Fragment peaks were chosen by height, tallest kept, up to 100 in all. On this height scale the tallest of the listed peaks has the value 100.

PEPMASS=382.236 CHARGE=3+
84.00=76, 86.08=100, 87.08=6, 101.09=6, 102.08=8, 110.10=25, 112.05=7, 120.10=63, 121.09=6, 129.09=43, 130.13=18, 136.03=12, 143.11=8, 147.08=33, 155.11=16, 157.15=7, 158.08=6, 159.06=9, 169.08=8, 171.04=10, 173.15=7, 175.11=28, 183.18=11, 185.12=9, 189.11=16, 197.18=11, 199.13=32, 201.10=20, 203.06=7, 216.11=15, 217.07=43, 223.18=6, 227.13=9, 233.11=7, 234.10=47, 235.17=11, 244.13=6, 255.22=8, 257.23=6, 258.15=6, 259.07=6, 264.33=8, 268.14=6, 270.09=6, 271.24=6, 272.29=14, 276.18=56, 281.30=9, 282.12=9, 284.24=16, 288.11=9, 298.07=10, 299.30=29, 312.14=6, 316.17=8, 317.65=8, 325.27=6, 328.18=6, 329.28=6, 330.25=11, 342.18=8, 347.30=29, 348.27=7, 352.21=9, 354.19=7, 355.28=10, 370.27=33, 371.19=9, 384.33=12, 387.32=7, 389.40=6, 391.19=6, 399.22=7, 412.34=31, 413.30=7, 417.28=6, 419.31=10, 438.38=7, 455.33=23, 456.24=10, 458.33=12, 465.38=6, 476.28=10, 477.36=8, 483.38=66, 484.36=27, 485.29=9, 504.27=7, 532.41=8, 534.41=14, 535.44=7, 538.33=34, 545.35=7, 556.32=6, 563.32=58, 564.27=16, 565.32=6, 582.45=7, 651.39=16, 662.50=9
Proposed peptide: KGLLAVSELSK
Conf.: firm, 99%
Not ruled out: none in contention
Calculated monoisotopic mass: 1143.6863 Da
Backbone bonds with an ion: 8 of 10
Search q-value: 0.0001
Organism: Toxoplasma gondii
Precursor neutral mass: 1143.686 Da
Order not shown by the fragments: K1-L3
Fragment annotation: immonium L/I at 86.08, b5 at 483.38, y5 at 563.32, y2 at 234.10, y1-H2O at 129.09, y1 at 147.08, b4 at 412.34, y3 at 347.30, b3 at 299.30, b5 M+1 at 484.36, y5 M+1 at 564.27, y4-H2O at 458.33, a4 at 384.33, y3-NH3 at 330.25, y4 at 476.28, y6 at 662.50, b4 M+1 at 413.30, b6 at 582.45, a3 at 271.24, b5-H2O at 465.38, y3-H2O at 329.28

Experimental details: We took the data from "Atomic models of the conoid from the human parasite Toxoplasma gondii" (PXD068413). Sample source (organism): Toxoplasma gondii. Peptides were generated by digestion with trypsin. Instrument: Orbitrap Eclipse. MS2 resolution: low (0.5 m/z tolerance).